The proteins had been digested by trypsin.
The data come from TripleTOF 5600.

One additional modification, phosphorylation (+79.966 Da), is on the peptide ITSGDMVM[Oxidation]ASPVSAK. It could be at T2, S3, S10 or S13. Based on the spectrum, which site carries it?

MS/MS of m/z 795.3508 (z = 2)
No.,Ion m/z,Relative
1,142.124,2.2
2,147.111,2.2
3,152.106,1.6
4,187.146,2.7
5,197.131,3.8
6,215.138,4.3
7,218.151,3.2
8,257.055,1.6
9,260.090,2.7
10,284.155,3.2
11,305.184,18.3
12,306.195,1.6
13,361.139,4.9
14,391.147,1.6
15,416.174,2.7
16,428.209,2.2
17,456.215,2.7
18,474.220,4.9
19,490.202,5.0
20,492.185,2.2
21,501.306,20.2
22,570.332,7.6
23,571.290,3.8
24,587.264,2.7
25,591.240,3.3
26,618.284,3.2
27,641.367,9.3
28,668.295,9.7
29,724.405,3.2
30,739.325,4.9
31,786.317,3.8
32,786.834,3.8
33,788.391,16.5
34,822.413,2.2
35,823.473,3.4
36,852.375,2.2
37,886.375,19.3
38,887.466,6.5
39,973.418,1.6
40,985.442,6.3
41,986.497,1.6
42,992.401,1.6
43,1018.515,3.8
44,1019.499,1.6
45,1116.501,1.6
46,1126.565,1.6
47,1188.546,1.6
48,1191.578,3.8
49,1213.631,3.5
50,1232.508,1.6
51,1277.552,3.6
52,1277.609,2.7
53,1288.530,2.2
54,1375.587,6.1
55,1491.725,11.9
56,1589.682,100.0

Site = S10; peptide = ITSGDMVM[Oxidation]AS[Phospho]PVSAK. Fits S10, not S13: y3 at 305.184 and y5 at 501.306. Placement on S10 fits y6 at 668.295, y8 at 886.375 and y9 at 985.442; placement on S3 does not. Compatible with y6 at 668.295, y8 at 886.375 and y9 at 985.442: S10. Not compatible: T2.

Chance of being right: 99%
Peaks accounted for:
147.111 y1
187.146 a2
197.131 b2-H2O
215.138 b2
218.151 y2
260.090 internal SGD
284.155 b3-H2O
305.184 y3
361.139 internal TSGD
456.215 b5-H2O
474.220 b5
501.306 y5
570.332 y6-H3PO4
641.367 y7-H3PO4
668.295 y6
739.325 y7
786.834 prec-NH3(2+)
788.391 y8-H3PO4
886.375 y8
887.466 y9-H3PO4
985.442 y9
1018.515 y10-H3PO4
1116.501 y10
1277.609 y13-H3PO4
1288.530 y12
1375.587 y13